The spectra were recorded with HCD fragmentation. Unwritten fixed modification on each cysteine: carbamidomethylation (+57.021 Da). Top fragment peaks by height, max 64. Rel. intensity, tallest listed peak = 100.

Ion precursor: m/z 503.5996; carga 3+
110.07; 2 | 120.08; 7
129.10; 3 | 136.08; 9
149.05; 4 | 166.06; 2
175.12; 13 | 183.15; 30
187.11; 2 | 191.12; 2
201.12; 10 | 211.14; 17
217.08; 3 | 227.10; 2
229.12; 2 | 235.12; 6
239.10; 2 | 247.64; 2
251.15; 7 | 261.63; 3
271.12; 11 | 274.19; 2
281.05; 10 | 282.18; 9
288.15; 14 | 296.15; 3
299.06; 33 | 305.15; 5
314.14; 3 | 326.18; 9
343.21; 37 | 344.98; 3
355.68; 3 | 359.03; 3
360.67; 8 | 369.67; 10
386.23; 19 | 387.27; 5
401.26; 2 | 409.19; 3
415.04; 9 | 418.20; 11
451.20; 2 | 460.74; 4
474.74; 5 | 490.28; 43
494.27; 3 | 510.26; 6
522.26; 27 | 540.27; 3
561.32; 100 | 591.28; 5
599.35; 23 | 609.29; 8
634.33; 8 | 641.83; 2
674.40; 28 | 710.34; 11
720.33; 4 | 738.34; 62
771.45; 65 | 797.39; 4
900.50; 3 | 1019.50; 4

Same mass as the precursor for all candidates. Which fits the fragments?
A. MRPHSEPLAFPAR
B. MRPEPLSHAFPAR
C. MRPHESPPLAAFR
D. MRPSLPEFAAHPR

Candidate A, MRPHSEPLAFPAR.

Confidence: 0.99
Assignments:
- 110.07: immonium H
- 120.08: immonium F
- 175.12: y1
- 183.15: internal-PL-CO
- 211.14: internal-PL
- 217.08: internal-SE
- 227.10: internal-EP
- 235.12: internal-PH
- 261.63: b4 2+
- 271.12: b2-NH3
- 282.18: internal-PLA
- 288.15: b2
- 296.15: b5-H2O 2+
- 305.15: b5 2+
- 314.14: internal-SEP
- 326.18: y3-NH3
- 343.21: y3
- 360.67: b6-H2O 2+
- 369.67: b6 2+
- 386.23: y7 2+
- 409.19: b7-H2O 2+
- 418.20: b7 2+
- 451.20: internal-PHSE
- 474.74: b8 2+
- 490.28: y4
- 494.27: y9 2+
- 510.26: b9 2+
- 522.26: b4
- 561.32: y5
- 591.28: b5-H2O
- 609.29: b5
- 674.40: y6
- 710.34: a6
- 720.33: b6-H2O
- 738.34: b6
- 771.45: y7
- 900.50: y8
- 1019.50: b9